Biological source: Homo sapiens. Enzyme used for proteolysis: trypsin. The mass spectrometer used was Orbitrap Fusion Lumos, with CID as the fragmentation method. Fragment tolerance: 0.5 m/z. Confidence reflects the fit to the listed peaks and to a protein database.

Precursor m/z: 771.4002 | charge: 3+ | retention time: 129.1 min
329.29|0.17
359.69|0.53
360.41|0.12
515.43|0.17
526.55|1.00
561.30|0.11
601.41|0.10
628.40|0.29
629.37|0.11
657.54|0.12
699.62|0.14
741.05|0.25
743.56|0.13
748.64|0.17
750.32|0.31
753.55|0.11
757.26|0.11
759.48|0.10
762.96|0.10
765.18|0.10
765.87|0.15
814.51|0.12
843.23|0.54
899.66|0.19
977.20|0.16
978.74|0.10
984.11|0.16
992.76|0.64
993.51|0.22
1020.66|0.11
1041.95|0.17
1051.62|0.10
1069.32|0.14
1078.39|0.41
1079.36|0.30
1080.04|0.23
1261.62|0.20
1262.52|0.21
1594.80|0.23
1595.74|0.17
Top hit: (tmt)-VWLWTAC(cam)DFADGERK(tmt), 0.99
Elemental formula: C100[13C]8H160N24[15N]2O28S
Mass error: -1.6 ppm
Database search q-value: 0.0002
Protein: E3 SUMO-protein ligase RanBP2 (RANBP2, P49792)
Order not fixed by the main ion series: A6-D8, F9-D11, G12-K15
Ions assigned: y7++ 526.55, y14++ 992.76, y12++ 843.23, y4++ 359.69, y11++ 750.32, b3 628.40, b11 1594.80, b8 1261.62, y13++ 899.66, b11 iso1 1595.74, b2 or y2-NH3 515.43, b1 329.29, y10++ 699.62, b4 814.51, b3 iso1 629.37, y7 1051.62